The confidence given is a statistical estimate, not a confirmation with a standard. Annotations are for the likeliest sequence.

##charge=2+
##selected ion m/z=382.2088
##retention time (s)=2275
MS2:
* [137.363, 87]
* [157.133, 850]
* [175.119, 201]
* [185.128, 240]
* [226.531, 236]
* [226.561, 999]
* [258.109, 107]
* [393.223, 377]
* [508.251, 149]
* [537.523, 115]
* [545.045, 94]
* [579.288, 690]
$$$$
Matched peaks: 157.133 is a2, 175.119 is y1, 185.128 is b2, 258.109 is int. ADA, 393.223 is y3, 508.251 is y4, 579.288 is y5
Sequences that fit: {"AIADAFR": 0.95}
Theoretical neutral mass: 762.4024 Da | Error: +0.8 ppm | Explained intensity: 63% | Bond coverage: 4 of 6 | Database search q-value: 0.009 | Species: Fervidobacterium gondwanense | Order not fixed by the main ion series: A1-I2, A5-F6

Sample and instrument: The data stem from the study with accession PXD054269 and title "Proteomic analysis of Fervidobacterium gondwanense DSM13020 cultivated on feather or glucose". organism=Fervidobacterium gondwanense DSM 13020. Proteins extracted by bead-beating, short SDS-PAGE migration, single band excised, cysteine alkylation, trypsin digestion; peptides analysed on Orbitrap Exploris 480 in data-dependent mode; spectral counting quantification. Recorded for this sample: strain: DSM 13020; genome: CP126501. Digestion: trypsin. Spectrometer: Orbitrap Exploris 480.